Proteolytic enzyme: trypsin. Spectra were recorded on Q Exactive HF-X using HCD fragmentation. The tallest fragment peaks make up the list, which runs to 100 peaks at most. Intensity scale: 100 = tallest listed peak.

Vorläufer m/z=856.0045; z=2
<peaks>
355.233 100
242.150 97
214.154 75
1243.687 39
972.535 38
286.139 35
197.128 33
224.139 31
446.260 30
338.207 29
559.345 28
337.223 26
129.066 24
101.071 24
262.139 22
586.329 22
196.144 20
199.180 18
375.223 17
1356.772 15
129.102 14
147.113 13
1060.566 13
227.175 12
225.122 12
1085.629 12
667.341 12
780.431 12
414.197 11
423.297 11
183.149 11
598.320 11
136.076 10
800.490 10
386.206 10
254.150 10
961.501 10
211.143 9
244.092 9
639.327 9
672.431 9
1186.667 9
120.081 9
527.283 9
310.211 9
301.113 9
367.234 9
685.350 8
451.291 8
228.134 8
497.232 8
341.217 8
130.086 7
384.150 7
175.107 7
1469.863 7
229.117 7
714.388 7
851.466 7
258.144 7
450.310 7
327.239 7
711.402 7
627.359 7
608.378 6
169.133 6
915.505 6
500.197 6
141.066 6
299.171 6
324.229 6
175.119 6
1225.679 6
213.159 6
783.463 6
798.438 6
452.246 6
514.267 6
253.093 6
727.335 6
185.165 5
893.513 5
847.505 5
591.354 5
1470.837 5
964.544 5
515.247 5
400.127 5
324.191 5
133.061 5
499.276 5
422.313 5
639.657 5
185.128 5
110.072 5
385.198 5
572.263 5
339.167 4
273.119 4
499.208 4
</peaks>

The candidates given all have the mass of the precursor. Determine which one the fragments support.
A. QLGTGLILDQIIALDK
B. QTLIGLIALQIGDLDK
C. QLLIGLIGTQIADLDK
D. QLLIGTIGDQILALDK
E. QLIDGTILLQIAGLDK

The peptide is QLLIGTIGDQILALDK (D). b and y ion matches: 11 for A, 5 for B, 10 for C, 15 for D and 8 for E.

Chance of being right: 99%
Fragment ions:
| m/z | ion |
|---|---|
| 101.071 | a_1 |
| 129.102 | y_1-H2O |
| 130.086 | y_1-NH3 |
| 147.113 | y_1 |
| 185.128 | int. LA |
| 199.180 | int. LL-CO |
| 214.154 | a_2 |
| 224.139 | b_2-H2O |
| 225.122 | b_2-NH3 |
| 227.175 | int. LL |
| 229.117 | int. LD |
| 242.150 | b_2 |
| 244.092 | int. DQ |
| 262.139 | y_2 |
| 286.139 | int. IGD |
| 301.113 | int. GDQ |
| 327.239 | a_3 |
| 337.223 | b_3-H2O |
| 338.207 | b_3-NH3 |
| 355.233 | b_3 |
| 375.223 | y_3 |
| 414.197 | int. IGDQ |
| 446.260 | y_4 |
| 450.310 | b_4-H2O |
| 451.291 | b_4-NH3 |
| 559.345 | y_5 |
| 608.378 | b_6-H2O |
| 672.431 | y_6 |
| 783.463 | y_7-NH3 |
| 800.490 | y_7 |
| 893.513 | b_9-H2O |
| 915.505 | y_8 |
| 972.535 | y_9 |
| 1186.667 | y_11 |
| 1225.679 | y_12-H2O |
| 1243.687 | y_12 |
| 1356.772 | y_13 |
| 1469.863 | y_14 |